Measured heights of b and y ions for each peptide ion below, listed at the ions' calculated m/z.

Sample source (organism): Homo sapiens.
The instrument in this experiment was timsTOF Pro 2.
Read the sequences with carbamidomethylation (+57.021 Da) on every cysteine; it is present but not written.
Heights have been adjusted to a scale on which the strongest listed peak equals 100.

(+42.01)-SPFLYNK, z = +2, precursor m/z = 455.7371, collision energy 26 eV
<pre>
781.424(19.1) y6
684.372(25.2) y5
650.318(100.0) b5
537.303(24.8) y4
424.219(17.1) y3
261.156(9.4) y2
</pre>

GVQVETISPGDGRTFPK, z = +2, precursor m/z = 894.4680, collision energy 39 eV
<pre>
1404.712(22.9) y13
1275.669(28.4) y12
1083.532(11.9) b11
1061.537(66.1) y10
974.505(31.2) y9
814.430(21.1) b8
727.398(47.7) b7
705.404(37.6) y6
614.314(55.0) b6
513.267(100.0) b5
285.156(76.1) b3
244.166(31.2) y2
</pre>

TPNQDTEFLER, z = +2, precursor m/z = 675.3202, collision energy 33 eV
<pre>
1151.533(80.8) y9
1037.490(48.7) y8
933.395(43.6) b8
909.431(55.1) y7
794.404(57.7) y6
693.357(70.5) y5
657.284(64.1) b6
564.314(56.4) y4
556.236(68.0) b5
441.209(100.0) b4
417.246(33.3) y3
304.162(50.0) y2
</pre>

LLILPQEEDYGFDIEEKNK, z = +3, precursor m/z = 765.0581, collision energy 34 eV
<pre>
1615.712(7.8) y13
1242.600(11.8) y10
1090.542(21.2) y18 2+
1079.537(4.3) y9
1051.567(8.6) b9
1034.000(73.3) y17 2+
1022.515(10.6) y8
977.457(16.9) y16 2+
920.915(100.0) y15 2+
875.447(28.6) y7
872.389(49.8) y14 2+
808.360(21.6) y13 2+
760.420(32.9) y6
678.455(21.6) b6
647.336(16.9) y5
621.804(25.9) y10 2+
540.272(28.6) y9 2+
518.293(52.5) y4
453.344(35.7) b4
389.251(24.7) y3
380.714(32.9) y6 2+
340.259(70.2) b3
227.175(94.9) b2
</pre>

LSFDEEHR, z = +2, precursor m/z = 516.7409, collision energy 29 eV
<pre>
919.390(40.0) y7
832.358(100.0) y6
685.290(20.0) y5
592.261(12.2) b5
570.263(28.7) y4
463.219(33.5) b4
441.220(18.7) y3
312.178(9.1) y2
</pre>

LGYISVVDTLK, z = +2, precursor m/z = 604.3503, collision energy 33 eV
<pre>
1094.609(17.1) y10
1037.588(11.2) y9
948.504(6.6) b9
874.524(36.6) y8
761.440(100.0) y7
732.429(6.2) b7
674.408(30.0) y6
575.340(25.1) y5
534.292(3.7) b5
476.271(17.1) y4
447.260(14.9) b4
361.245(18.8) y3
334.176(23.1) b3
260.197(5.2) y2
</pre>

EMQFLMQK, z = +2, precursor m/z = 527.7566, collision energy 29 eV
<pre>
908.400(40.1) b7
794.423(68.0) y6
666.364(51.0) y5
649.301(41.5) b5
536.217(35.4) b4
519.296(100.0) y4
406.212(52.4) y3
389.149(45.6) b3
275.171(36.1) y2
261.090(50.3) b2
</pre>

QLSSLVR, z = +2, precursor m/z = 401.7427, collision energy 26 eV
<pre>
674.420(46.3) y6
561.336(100.0) y5
474.303(53.0) y4
387.271(42.3) y3
274.187(30.2) y2
242.150(29.5) b2
</pre>

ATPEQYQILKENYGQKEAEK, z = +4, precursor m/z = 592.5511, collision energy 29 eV
<pre>
1323.654(13.0) y11
1195.559(13.6) y10
1148.576(13.0) y19 2+
985.005(60.4) y16 2+
952.473(30.5) y8
920.976(38.4) y15 2+
839.444(13.0) y14 2+
789.410(31.6) y7
732.389(100.0) y6
718.873(32.2) y12 2+
662.331(28.8) y11 2+
651.340(30.5) b11 2+
604.330(20.9) y5
598.283(35.6) y10 2+
476.235(35.6) y4
</pre>

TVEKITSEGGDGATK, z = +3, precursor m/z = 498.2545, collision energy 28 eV
<pre>
1163.590(6.7) y12
1035.495(12.8) y11
922.411(74.4) y10
888.467(14.6) b8
821.364(10.7) y9
759.425(26.2) b7
734.332(63.4) y8
696.354(30.5) y14 2+
672.393(31.1) b6
646.820(100.0) y13 2+
605.289(83.8) y7
582.299(37.5) y12 2+
571.345(20.4) b5
548.267(31.7) y6
518.251(27.4) y11 2+
491.246(33.8) y5
376.219(44.2) y4
330.166(25.9) b3
248.160(23.5) y2
</pre>

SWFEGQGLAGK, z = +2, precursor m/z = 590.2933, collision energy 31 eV
<pre>
976.452(16.9) b9
906.468(100.0) y9
905.415(20.8) b8
792.331(12.9) b7
759.400(36.9) y8
735.310(18.7) b6
630.357(36.9) y7
573.336(11.1) y6
550.230(2.9) b4
445.277(25.3) y5
421.187(18.2) b3
388.255(12.9) y4
275.171(18.2) y3
274.119(15.6) b2
204.134(12.7) y2
</pre>